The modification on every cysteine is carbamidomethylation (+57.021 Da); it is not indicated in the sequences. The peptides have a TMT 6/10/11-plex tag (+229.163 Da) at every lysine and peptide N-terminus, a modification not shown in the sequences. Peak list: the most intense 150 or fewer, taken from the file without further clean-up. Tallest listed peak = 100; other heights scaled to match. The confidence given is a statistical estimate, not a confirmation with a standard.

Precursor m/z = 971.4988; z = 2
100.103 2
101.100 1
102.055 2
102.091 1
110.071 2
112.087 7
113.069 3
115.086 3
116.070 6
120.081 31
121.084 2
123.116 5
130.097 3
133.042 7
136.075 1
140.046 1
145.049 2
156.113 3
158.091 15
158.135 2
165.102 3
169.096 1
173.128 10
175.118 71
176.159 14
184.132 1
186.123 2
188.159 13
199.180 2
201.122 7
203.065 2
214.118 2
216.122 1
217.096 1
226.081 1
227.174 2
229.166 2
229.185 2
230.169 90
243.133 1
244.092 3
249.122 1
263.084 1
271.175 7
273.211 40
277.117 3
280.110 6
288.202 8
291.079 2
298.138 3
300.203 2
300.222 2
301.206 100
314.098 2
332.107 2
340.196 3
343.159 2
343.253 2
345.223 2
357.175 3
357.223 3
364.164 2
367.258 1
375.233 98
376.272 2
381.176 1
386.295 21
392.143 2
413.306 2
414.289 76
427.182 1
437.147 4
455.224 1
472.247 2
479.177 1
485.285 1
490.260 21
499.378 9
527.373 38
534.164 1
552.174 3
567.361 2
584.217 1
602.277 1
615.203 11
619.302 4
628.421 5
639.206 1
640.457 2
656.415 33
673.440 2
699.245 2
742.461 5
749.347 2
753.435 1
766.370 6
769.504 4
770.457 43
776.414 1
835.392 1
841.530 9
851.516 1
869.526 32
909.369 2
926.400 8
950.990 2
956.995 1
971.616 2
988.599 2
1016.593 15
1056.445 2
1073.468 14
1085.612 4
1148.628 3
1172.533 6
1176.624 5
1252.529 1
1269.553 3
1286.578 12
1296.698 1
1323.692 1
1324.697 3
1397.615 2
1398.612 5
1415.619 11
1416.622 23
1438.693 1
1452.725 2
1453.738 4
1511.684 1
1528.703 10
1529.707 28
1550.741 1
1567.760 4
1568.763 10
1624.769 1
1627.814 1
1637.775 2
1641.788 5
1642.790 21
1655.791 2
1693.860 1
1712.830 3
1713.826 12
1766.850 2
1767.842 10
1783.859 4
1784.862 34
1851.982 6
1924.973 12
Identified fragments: y1 175.118 | y2 288.202 | y3 375.233 | y4 490.260 | y5 619.302 | y6 766.370 | y7 926.400 | y8 1073.468 | y9 1172.533 | y10 1286.578 | y11 1415.619 | y12 1528.703 | y13 1641.788 | b1 301.206 | b2 414.289 | b3 527.373 | b4 656.415 | b5 770.457 | b6 869.526 | b7 1016.593 | b8 1176.624 | b9 1323.692 | b10 1452.725 | b11 1567.760 | y1-NH3 158.091 | y2-NH3 271.175 | y3-H2O 357.223 | y4-H2O 472.247 | y5-NH3 602.277 | y6-NH3 749.347 | y7-NH3 909.369 | y8-NH3 1056.445 | y10-NH3 1269.553 | y11-H2O 1397.615 | y12-NH3 1511.684 | y13-NH3 1624.769 | b5-NH3 753.435 | b6-H2O 851.516 | b11-NH3 1550.741 | b12-NH3 1637.775 | a1 273.211 | a2 386.295 | a3 499.378 | a4 628.421 | a5 742.461 | a6 841.530 | a7 988.599 | a8 1148.628 | SL-CO internal 173.128 | NV-CO internal 186.123 | LL-CO internal 199.180 | SL internal 201.122 | DS internal 203.065 | NV internal 214.118 | EN-H2O internal 226.081 | LL internal 227.174 | LE internal 243.133 | EN internal 244.092 | FE-CO internal 249.122 | FE internal 277.117 | EDS-H2O internal 314.098 | EDS internal 332.107 | ENV internal 343.159 | LEN internal 357.175 | FED internal 392.143 | CFE internal 437.147 | FEDS internal 479.177 | CFED internal 552.174 | FCFE internal 584.217 | Imm-E 102.055 | Imm-R-NH3 112.087 | Imm-F 120.081 | Imm-C(cam) 133.042 | cleaved tag 230.169 | Imm-F iso1 121.084
First choice: ALLENVFCFEDSLR
Est. probability: 0.99
Modifications: only the fixed ones
Molecular formula: C84[13C]4H137N20[15N]O26S
Monoisotopic mass: 1940.9869 Da
Error: -2.0 ppm
Cleavages seen: 13 of 13
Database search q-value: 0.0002
Measured neutral mass: 1940.983 Da
Stretches of unproven order: none

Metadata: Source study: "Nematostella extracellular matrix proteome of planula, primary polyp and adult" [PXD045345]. The sample under study is from Nematostella vectensis. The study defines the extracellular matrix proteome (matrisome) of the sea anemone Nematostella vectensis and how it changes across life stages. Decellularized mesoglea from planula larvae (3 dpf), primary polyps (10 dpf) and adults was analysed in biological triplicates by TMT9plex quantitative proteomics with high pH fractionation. Recorded for this sample: material: decellularized mesoglea (extracellular matrix). Digestion enzyme: trypsin. Instrument: Q Exactive.